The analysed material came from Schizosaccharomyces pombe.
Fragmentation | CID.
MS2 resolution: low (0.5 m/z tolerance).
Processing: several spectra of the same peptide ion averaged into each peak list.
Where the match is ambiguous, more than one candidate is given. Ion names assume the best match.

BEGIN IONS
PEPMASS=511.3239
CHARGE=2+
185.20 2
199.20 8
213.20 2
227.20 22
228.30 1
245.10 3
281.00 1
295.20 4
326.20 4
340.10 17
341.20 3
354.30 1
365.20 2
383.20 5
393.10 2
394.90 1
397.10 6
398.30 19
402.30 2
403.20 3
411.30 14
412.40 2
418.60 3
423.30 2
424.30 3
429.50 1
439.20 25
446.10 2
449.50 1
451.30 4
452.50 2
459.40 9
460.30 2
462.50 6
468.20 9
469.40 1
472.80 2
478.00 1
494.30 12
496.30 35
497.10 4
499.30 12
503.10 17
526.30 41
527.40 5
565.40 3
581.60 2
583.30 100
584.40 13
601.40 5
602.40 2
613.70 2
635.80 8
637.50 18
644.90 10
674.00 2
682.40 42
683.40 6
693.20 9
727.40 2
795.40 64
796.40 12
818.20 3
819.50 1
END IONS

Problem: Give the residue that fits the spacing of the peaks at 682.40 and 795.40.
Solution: Delta = 113.00; match: leucine or isoleucine (L/I) (residue mass 113.08).

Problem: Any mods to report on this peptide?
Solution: No, none.

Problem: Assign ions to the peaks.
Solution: y6 at 526.30; y7 at 583.30; y8 at 682.40; y9 at 795.40; y9++ at 398.30; b2 at 227.20; b3 at 340.10; b4 at 439.20; b5 at 496.30; a2 at 199.20; a4 at 411.30; precursor-NH3++ at 503.10; b5 isotope at 497.10; y6 isotope at 527.40; y7 isotope at 584.40; y8 isotope at 683.40; y9 isotope at 796.40

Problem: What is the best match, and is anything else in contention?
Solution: {"LILVGPPGAGK": "99%"}